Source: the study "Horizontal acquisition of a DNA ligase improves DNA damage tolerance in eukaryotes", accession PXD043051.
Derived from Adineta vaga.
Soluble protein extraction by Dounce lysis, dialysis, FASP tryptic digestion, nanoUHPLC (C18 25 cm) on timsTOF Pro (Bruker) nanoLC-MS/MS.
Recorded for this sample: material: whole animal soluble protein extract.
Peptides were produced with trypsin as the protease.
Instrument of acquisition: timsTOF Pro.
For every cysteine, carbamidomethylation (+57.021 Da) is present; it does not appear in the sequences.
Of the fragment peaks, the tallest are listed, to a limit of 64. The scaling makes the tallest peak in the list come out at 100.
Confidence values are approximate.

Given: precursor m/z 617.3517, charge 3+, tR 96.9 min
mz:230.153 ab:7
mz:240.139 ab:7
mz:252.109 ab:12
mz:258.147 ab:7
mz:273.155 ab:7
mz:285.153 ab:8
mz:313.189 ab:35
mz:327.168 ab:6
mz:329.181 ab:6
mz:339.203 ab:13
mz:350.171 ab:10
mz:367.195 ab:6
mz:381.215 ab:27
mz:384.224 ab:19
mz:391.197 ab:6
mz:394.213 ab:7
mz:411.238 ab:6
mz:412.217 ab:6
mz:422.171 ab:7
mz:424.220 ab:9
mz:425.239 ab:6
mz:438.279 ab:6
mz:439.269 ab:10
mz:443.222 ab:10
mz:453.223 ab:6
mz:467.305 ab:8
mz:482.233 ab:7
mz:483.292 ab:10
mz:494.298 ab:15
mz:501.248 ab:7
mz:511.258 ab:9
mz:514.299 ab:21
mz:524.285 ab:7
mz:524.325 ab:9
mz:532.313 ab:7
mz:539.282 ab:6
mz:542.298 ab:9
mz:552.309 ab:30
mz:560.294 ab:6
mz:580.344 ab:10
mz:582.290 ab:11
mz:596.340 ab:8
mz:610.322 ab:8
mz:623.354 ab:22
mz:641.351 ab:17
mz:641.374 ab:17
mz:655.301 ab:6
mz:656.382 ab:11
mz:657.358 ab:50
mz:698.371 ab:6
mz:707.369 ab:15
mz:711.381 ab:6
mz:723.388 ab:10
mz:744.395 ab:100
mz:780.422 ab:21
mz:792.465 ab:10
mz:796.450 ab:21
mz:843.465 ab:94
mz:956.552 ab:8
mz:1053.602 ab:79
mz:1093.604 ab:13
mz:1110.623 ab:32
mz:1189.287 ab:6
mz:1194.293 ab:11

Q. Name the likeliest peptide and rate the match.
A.
1) VINVASGVGPLVSYLFSK (near certain)

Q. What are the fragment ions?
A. 258.15 -> VAS internal | 350.17 -> VSY internal | 381.22 -> y3 | 494.30 -> y4 | 511.26 -> SYLF internal | 596.34 -> y11-H2O(2+) | 623.35 -> b7-H2O | 657.36 -> y5 | 744.40 -> y6 | 780.42 -> b9-NH3 | 843.47 -> y7 | 956.55 -> y8 | 1053.60 -> y9 | 1093.60 -> y10-NH3 | 1110.62 -> y10

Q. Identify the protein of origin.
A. Uncharacterized protein (EDS130_LOCUS36866, A0A814FYZ3, Adineta ricciae), residues 135 to 152.

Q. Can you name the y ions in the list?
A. y3, y4, y5, y6, y7, y8, y9 and y10.